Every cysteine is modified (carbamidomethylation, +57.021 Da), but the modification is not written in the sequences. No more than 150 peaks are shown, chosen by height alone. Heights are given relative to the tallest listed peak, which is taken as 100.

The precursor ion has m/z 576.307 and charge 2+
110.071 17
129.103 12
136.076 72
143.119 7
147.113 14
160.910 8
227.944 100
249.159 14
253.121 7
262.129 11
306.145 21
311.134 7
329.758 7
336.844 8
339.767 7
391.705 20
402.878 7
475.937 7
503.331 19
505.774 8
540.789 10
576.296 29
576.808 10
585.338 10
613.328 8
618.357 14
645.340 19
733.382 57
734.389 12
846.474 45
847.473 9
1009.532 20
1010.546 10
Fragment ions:
  147.113 y1 +K
  503.331 y4 +LRS
  618.357 y5 +D
  733.382 y6 +D
  846.474 y7 +L
  1009.532 y8 +Y
  540.789 y9++ +A
  306.145 b3 +AAY
  129.103 y1-H2O
  136.076 imm Y
  734.389 y6 13C
  847.473 y7 13C
Proposed sequence: AAYLDDLRSK (prob. 99%)
PTMs: none | Intensity explained: 49% | Bond coverage: 7 of 9 | Residues whose order the peaks leave open: L7-S9

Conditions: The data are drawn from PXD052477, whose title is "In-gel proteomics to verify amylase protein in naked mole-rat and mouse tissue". The study's record names Mus musculus and Heterocephalus glaber. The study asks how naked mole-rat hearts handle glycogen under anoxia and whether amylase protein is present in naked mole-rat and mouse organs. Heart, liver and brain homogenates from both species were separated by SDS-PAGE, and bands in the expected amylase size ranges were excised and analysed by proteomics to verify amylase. Sample conditions: extract: in-gel tryptic digest. The digestion used trypsin. Note that the data were acquired on Orbitrap Exploris 480 with HCD fragmentation.